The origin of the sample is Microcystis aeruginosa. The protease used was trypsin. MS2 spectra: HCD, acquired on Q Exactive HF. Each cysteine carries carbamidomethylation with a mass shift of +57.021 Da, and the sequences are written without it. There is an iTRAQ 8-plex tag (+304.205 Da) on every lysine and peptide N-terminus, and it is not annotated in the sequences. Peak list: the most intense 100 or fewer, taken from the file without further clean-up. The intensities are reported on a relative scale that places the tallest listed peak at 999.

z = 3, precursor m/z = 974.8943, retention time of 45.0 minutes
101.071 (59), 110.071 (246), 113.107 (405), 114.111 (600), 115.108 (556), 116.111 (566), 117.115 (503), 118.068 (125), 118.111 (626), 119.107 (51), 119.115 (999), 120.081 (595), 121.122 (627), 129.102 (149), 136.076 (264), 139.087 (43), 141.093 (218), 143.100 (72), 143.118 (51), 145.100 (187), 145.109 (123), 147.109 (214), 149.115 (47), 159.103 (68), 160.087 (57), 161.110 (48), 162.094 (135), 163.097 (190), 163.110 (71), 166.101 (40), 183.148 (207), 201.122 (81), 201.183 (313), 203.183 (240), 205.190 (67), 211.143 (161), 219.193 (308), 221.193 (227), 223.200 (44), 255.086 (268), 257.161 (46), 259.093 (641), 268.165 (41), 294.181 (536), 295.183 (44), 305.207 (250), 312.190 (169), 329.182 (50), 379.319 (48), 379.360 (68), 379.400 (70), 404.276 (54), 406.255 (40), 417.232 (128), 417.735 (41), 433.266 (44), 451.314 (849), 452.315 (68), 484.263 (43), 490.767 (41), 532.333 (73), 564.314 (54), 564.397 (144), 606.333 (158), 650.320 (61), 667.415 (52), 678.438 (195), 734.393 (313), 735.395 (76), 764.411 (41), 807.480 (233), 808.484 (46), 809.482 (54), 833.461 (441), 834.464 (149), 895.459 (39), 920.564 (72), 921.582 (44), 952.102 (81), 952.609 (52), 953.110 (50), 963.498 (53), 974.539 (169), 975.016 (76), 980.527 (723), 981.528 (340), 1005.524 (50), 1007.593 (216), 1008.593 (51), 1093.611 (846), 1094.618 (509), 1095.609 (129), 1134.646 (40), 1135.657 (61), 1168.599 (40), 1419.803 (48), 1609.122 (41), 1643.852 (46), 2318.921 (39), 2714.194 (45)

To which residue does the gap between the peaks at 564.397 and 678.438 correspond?
Spacing 114.041 -> asparagine (N), residue mass 114.043.

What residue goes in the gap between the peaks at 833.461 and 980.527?
Observed difference: 147.066. Matching residue: phenylalanine (F). Residue mass: 147.068.

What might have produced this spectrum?
TAEQVFIPLTVGGGIQSLENIK - 99%

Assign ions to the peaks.
immonium Q 101.071; reporter ion 113.107; reporter ion 114.111; reporter ion 115.108; reporter ion 116.111; reporter ion 117.115; reporter ion 118.111; reporter ion 119.107; reporter ion 119.115; reporter ion 121.122; PLT-H2O internal 294.181; PLT-H2O internal M+1 295.183; whole tag 305.207; PLT internal 312.190; IQS internal 329.182; b1 406.255; y1 451.314; y1 M+1 452.315; y2 564.397; b3 606.333; y3 678.438; b4 734.393; b4 M+1 735.395; y4 807.480; y4 M+1 808.484; b5 833.461; b5 M+1 834.464; y5 920.564; b6-NH3 963.498; b6 980.527; b6 M+1 981.528; y6 1007.593; y6 M+1 1008.593; b7 1093.611; b7 M+1 1094.618; y7 1135.657; y11 1419.803

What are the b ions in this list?
b1, b3, b4, b5, b6 and b7.

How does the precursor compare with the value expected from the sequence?
The m/z calculates to 974.8969, so the error is -2.6 ppm.

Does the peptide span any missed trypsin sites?
No, none.